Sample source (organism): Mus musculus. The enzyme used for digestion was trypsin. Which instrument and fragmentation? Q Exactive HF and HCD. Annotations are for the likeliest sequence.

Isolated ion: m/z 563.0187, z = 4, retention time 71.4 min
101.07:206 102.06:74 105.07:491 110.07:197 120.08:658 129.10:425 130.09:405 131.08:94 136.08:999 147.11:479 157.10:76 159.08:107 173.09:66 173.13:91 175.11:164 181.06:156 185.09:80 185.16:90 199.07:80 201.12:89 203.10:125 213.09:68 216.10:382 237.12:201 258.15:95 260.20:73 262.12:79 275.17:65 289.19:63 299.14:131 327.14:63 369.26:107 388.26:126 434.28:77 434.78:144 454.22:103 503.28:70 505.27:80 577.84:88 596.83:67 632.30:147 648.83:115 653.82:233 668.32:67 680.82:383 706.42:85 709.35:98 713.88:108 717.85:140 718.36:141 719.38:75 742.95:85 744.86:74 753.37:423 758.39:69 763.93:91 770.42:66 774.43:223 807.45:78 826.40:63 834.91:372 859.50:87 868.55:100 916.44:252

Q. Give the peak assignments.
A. 147.11 y1 +K | 275.17 y2 +Q | 388.26 y3 +L | 503.28 y4 +D | 653.82 y10 2+ | 717.85 y11 2+ +Q | 753.37 y12 2+ +A | 834.91 y13 2+ +Y | 916.44 y14 2+ +Y | 216.10 b2 +SQ | 129.10 y1-H2O | 130.09 y1-NH3 | 258.15 y2-NH3 | 744.86 y12-NH3 2+ | 826.40 y13-NH3 2+ | 199.07 b2-NH3 | 299.14 b3-H2O | 175.11 int(TT-CO) | 185.09 int(TT-H2O) | 203.10 int(TT) | 327.14 int(YY) | 101.07 imm Q | 110.07 imm H | 136.08 imm Y | 718.36 y11 2+ M+1

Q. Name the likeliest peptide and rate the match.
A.
#1 SQTTYYAQCYRHMLDLQK | 99%

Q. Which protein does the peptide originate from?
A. Endophilin-B2 (Sh3glb2, Q8R3V5), residues 259 to 276.

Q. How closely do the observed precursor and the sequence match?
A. Theoretical m/z = 563.0174, thus error = +2.3 ppm.

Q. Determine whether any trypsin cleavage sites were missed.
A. The count is 1, after R11.

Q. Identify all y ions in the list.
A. y1, y2, y3, y4, y10, y11, y12, y13 and y14.